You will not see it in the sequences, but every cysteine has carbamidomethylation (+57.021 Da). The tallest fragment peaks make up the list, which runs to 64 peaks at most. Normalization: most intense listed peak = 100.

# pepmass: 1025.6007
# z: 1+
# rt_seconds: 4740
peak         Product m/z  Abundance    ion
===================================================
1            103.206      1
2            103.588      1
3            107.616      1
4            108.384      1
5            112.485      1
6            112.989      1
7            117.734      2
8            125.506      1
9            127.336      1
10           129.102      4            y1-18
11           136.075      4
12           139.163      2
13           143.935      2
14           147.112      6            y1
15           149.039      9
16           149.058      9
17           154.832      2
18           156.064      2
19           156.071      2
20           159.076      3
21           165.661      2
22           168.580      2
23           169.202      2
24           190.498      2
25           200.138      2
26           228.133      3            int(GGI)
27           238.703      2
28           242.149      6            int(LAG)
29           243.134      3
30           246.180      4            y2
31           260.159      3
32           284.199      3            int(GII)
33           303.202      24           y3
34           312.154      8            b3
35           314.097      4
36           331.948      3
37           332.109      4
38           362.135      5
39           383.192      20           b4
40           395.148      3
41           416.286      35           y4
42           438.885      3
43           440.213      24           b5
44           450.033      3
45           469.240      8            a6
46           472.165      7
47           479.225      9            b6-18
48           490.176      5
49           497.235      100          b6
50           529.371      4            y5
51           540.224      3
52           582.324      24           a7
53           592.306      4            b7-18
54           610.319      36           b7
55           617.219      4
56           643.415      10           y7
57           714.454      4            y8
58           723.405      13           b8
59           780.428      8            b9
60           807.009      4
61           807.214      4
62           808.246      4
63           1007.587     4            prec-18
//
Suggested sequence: [Gln->pyro-Glu]-QSLAGGIIGVK
Chance of being right: 99%
PTMs: cyclisation to pyroglutamate on the N-terminus | Theoretical neutral mass: 1024.5917 Da | Explained intensity: 75% | From protein: Heterogeneous nuclear ribonucleoprotein K (HNRNPK, P61978) | Species: Homo sapiens | Neutral mass: 1024.593 Da

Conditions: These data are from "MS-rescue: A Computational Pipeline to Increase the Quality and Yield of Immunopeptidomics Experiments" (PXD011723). Source organism: Homo sapiens. The spectra come from peptides that were not subjected to protease digestion. Instrument | Orbitrap Fusion Lumos.